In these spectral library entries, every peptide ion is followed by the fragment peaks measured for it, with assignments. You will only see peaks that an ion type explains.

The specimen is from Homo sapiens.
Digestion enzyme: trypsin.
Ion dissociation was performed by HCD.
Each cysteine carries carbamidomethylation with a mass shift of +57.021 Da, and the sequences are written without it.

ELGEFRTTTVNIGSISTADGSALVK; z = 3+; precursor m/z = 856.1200
129.102(5%) y1-H2O,
130.086(7%) y1-NH3,
147.113(16%) y1,
187.071(6%) int(GE),
200.139(6%) int(NI-CO),
201.123(5%) int(TV),
215.139(6%) a2,
228.135(11%) int(NI),
246.181(5%) y2,
574.356(25%) y6,
624.817(5%) b11^2,
681.359(6%) b12^2,
689.383(38%) y7,
732.365(4%) b6,
744.873(4%) b14-NH3^2,
760.421(40%) y8,
861.469(36%) y9,
895.451(11%) b17-NH3^2,
948.499(100%) y10,
1061.578(5%) y11,
1116.562(5%) b10-H2O,
1134.578(20%) b10,
1148.621(11%) y12,
1205.637(42%) y13,
1248.622(17%) b11,
1361.706(6%) b12
Estimated probability: 99%

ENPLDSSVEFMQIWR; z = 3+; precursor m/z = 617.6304
159.092(31%) W immonium,
175.120(44%) y1,
201.124(12%) int(LD-CO),
226.083(16%) b2-H2O,
229.119(13%) int(LD),
244.093(12%) b2,
323.135(8%) b3-H2O,
326.171(58%) int(PLD),
344.173(29%) y2-NH3,
361.197(51%) y2,
413.203(13%) int(PLDS),
474.281(40%) y3,
551.247(13%) b5-H2O,
552.236(9%) b5-NH3,
584.330(9%) y4-H2O,
585.312(11%) y4-NH3,
602.340(100%) y4,
725.307(12%) b7-H2O,
733.381(75%) y5,
880.449(87%) y6,
1009.493(59%) y7
Estimated probability: 99%